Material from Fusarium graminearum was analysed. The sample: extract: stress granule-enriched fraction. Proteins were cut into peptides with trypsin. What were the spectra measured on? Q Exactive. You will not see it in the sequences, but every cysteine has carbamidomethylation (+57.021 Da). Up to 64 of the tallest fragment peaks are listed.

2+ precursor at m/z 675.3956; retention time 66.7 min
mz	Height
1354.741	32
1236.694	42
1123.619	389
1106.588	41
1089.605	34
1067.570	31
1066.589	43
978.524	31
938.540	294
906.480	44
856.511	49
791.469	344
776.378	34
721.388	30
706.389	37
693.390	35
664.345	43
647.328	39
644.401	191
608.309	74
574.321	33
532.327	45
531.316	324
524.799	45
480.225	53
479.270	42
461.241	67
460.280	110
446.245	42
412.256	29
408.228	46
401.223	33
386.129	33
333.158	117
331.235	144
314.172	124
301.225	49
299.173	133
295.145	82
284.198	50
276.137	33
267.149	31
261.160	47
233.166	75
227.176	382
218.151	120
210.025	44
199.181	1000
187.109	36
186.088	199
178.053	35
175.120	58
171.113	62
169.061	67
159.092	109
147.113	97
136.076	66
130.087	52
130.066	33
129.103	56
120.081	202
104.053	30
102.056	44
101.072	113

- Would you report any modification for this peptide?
  No modification to report.

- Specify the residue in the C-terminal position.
  Residue: lysine (K).

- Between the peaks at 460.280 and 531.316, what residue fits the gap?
  Spacing 71.036 -> alanine (A), residue mass 71.037.

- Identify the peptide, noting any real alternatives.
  {"LLGQFFIAELAK": 0.99}

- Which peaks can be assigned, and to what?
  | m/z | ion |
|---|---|
| 199.181 | a2 |
| 1123.619 | y10 |
| 227.176 | b2 |
| 791.469 | y7 |
| 531.316 | y5 |
| 938.540 | y8 |
| 120.081 | imm F |
| 186.088 | GQ internal |
| 644.401 | y6 |
| 331.235 | y3 |
| 299.173 | LGQ internal |
| 314.172 | IAE internal |
| 218.151 | y2 |
| 333.158 | GQF internal |
| 101.072 | imm Q |
| 460.280 | y4 |
| 147.113 | y1 |
| 295.145 | FF internal |
| 233.166 | FI-CO internal |
| 461.241 | FIAE internal |
| 171.113 | LG internal |
| 129.103 | y1-H2O |
| 480.225 | GQFF internal |
| 130.087 | y1-NH3 |
| 284.198 | b3 |
| 261.160 | FI internal |
| 408.228 | FFI internal |
| 524.799 | y9-H2O++ |
| 102.056 | imm E |
| 1066.589 | y9 |
| 1236.694 | y11 |
| 446.245 | LGQF internal |
| 479.270 | FFIA internal |
| 1106.588 | y10-NH3 |
| 706.389 | b6 |
| 276.137 | QF internal |
| 267.149 | FF-CO internal |
| 412.256 | b4 |

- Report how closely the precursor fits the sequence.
  The mass error is +0.9 ppm, as the calculated m/z is 675.3950.